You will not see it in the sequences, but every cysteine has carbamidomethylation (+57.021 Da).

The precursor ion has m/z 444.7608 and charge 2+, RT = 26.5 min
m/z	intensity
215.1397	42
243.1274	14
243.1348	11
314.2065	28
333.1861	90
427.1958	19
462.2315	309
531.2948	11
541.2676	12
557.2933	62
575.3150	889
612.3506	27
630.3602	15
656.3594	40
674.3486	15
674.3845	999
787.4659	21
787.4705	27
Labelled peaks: {"y3": 333.19, "y4": 462.23, "y5": 575.32, "y6": 674.38, "y7": 787.47, "b2": 215.14, "b3": 314.21, "LE internal": 243.13}
Candidates, best first:
- TLVLETGR [almost certain, 99%]
Molecular formula: C38H69N11O13
Precursor mass error: -0.7 ppm
Cleavages seen: 5 of 7
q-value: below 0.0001
Residues the ladder does not order: T6-R8

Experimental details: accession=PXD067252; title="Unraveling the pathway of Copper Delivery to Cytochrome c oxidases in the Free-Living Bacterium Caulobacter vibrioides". This sample is of Caulobacter vibrioides NA1000 origin. The sample: strain: NA1000; material: whole cells. Peptides were generated by digestion with trypsin. Acquisition was done on timsTOF Pro.